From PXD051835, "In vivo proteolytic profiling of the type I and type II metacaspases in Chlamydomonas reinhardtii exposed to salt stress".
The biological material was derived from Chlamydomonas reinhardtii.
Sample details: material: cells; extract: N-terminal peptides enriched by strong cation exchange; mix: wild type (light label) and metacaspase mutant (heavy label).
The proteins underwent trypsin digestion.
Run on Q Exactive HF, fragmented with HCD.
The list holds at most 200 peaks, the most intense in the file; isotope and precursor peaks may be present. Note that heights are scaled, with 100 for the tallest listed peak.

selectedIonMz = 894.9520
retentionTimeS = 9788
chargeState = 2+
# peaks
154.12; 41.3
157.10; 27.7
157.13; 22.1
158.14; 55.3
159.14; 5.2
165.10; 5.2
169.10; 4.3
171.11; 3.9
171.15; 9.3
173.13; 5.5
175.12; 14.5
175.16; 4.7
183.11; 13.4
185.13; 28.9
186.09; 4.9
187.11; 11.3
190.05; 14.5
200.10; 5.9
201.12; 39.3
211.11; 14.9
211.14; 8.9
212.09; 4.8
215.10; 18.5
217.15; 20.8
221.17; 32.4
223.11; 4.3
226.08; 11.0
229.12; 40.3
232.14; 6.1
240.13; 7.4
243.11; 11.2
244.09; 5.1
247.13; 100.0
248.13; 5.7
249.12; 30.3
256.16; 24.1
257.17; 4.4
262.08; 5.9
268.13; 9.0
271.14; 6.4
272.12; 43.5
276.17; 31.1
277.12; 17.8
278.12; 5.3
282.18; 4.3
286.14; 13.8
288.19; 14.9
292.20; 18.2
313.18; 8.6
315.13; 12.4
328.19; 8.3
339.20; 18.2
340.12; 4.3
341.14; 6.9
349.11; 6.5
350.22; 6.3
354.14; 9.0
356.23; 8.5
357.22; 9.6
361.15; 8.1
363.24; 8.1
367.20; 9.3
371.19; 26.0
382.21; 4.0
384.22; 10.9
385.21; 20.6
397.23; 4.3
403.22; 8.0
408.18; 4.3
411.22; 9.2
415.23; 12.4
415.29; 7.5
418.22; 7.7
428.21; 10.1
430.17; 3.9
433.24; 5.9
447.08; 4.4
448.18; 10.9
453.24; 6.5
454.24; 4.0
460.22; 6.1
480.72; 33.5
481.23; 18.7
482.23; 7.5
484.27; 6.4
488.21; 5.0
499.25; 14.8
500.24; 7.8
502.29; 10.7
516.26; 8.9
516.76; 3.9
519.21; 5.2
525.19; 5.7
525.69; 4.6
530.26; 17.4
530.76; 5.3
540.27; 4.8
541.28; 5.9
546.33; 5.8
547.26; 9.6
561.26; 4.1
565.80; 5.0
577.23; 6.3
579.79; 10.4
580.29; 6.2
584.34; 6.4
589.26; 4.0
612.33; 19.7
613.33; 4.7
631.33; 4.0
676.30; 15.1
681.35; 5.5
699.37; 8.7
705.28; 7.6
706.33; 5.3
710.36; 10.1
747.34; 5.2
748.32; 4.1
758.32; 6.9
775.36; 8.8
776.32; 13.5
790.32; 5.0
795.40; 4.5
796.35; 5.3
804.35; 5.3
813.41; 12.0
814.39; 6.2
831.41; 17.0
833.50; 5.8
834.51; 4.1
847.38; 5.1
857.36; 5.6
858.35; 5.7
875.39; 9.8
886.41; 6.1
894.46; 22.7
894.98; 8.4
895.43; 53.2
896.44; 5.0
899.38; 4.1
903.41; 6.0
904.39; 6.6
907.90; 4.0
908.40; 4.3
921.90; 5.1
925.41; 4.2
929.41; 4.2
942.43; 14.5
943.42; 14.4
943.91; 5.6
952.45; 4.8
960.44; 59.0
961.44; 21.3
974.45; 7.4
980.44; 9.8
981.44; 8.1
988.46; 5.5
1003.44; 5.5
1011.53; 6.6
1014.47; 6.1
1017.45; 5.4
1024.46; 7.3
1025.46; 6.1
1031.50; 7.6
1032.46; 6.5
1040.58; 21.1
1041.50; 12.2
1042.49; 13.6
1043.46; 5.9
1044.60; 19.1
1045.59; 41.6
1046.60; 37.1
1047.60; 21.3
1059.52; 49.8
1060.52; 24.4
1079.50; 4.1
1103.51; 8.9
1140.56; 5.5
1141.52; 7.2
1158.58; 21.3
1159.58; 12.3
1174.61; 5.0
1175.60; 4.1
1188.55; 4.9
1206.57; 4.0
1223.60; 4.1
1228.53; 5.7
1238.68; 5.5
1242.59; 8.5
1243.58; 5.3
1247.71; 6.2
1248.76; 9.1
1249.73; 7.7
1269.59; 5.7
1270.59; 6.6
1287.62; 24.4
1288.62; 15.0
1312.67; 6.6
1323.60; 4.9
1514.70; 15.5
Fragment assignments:
mz,ion
157.13,a2
185.13,b2
200.10,internal-AGA
229.12,y2-H2O
244.09,internal-GAD
247.13,y2
248.13,y2 13C
256.16,b3
257.17,b3 13C
268.13,internal-EVG-H2O
272.12,internal-GVD
286.14,internal-EVG
313.18,b4
315.13,internal-AGAD
328.19,y3-H2O
349.11,internal-SNM[+15.9949]
356.23,a5
371.19,internal-VGVD
384.22,b5
385.21,y4-H2O
403.22,y4
448.18,internal-SNM[+15.9949]V
484.27,y5-H2O
499.25,b6
502.29,y5
584.34,a7
612.33,b7
613.33,y6-H2O
631.33,y6
681.35,b8-H2O
699.37,b8
795.40,b9-H2O
813.41,b9
942.43,b10-H2O
943.42,b10-NH3
960.44,b10
961.44,b10 13C
1041.50,b11-H2O
1042.49,b11-NH3
1059.52,b11
1060.52,b11 13C
1140.56,b12-H2O
1158.58,b12
1159.58,b12 13C
1269.59,b13-H2O
1270.59,b13-NH3
1287.62,b13
1288.62,b13 13C
First choice: ALAGADLSNM[+15.9949]VVEVGVDL (very high, 99%)
Theoretical neutral mass: 1787.8975 Da | Precursor error: -4.5 ppm | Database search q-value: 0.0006 | Measured neutral mass: 1787.889 Da